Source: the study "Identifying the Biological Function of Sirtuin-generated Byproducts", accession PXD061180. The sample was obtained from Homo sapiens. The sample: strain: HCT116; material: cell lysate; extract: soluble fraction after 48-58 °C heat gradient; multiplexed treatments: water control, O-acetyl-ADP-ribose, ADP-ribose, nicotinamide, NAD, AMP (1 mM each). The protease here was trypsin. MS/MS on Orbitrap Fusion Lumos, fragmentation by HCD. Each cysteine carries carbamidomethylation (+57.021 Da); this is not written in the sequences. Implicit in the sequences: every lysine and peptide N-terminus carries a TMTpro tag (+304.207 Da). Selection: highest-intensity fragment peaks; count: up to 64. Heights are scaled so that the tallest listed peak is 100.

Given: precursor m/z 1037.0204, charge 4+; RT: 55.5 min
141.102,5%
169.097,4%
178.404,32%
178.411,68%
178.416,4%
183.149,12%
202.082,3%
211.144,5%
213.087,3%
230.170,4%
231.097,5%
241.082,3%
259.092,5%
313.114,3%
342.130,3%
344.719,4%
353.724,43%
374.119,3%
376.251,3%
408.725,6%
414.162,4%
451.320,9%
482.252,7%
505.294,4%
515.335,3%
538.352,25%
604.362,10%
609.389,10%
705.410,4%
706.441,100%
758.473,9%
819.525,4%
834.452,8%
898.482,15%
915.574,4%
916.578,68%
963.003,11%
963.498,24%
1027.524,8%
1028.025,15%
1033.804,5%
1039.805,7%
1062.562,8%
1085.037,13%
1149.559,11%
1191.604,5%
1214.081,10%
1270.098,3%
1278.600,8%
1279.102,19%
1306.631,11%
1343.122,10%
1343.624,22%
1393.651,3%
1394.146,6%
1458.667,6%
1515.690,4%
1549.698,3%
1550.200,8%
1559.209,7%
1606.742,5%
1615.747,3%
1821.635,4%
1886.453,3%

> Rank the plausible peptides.
AEVTEEVEDGKEEDEEEETENSLPIPASK
Confidence in the match: 99%

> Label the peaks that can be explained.
141.102 int. PA-CO; 169.097 int. PA; 183.149 int. LP-CO; 202.082 int. NS; 211.144 int. LP; 213.087 int. TE-H2O; 231.097 int. TE; 241.082 int. EE-H2O; 259.092 int. EE; 344.719 y4-H2O(2+); 353.724 y4(2+); 374.119 int. EED; 376.251 b1; 451.320 y1; 505.294 b2; 515.335 y7(2+); 538.352 y2; 604.362 b3; 609.389 y3; 705.410 b4; 706.441 y4; 819.525 y5; 834.452 b5; 898.482 b11(2+); 916.578 y6; 963.003 b12(2+); 963.498 b6; 1027.524 b13(2+); 1028.025 b13(2+) M+1; 1062.562 b7; 1085.037 b14(2+); 1149.559 b15(2+); 1191.604 b8; 1214.081 b16(2+); 1270.098 b17-NH3(2+); 1278.600 b17(2+); 1279.102 b17(2+) M+1; 1306.631 b9; 1343.122 b18(2+); 1343.624 b18(2+) M+1; 1393.651 b19(2+); 1394.146 b19(2+) M+1; 1549.698 b22-H2O(2+); 1550.200 b22-NH3(2+); 1606.742 b23-NH3(2+)

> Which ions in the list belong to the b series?
b1, b2, b3, b4, b5, b6, b7, b8, b9, b11, b12, b13, b14, b15, b16, b17, b18 and b19.